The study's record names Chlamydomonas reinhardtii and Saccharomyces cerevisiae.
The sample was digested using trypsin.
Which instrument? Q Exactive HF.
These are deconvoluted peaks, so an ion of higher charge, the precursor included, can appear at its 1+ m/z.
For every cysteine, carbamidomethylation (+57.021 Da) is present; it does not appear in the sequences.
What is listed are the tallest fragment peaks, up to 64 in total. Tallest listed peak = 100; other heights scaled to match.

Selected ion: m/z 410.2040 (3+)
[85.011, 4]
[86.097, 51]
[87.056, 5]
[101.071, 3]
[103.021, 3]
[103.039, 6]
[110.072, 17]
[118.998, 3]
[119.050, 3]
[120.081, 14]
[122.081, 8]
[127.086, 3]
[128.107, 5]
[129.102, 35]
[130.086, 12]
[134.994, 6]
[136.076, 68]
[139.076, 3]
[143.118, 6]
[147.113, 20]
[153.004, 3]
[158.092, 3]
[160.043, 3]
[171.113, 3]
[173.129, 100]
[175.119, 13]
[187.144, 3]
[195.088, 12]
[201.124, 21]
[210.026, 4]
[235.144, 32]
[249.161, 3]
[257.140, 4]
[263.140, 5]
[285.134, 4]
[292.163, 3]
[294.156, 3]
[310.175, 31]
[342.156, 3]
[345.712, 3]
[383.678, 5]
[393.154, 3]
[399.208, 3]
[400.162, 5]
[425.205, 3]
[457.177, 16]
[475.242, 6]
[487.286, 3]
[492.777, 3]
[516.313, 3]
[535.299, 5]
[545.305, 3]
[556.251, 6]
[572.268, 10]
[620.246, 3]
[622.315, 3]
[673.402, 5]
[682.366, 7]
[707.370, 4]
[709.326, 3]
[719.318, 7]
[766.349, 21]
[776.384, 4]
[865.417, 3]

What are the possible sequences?
SLYVGHFDYK
How sure: 99%

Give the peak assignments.
147.113 [y1], 310.175 [y2], 425.205 [y3], 572.268 [y4], 709.326 [y5], 766.349 [y6], 383.678 [y6(2+)], 865.417 [y7], 201.124 [b2], 129.102 [y1-H2O], 130.086 [y1-NH3], 292.163 [y2-H2O], 173.129 [a2], 195.088 [internal GH], 235.144 [internal YV-CO], 257.140 [internal HF-CO], 263.140 [internal YV], 285.134 [internal HF], 294.156 [internal VGH], 342.156 [internal GHF], 400.162 [internal HFD], 86.097 [immonium L/I], 110.072 [immonium H], 120.081 [immonium F], 136.076 [immonium Y]

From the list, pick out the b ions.
b2.

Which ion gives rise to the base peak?
m/z 173.129, ion a2, the first 2 residues (SL), charge 1+, minus CO.

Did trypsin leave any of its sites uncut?
None were missed.

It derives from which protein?
Nucleolar GTP-binding protein 1 (NOG1, Q02892, Saccharomyces cerevisiae), residues 203 to 212.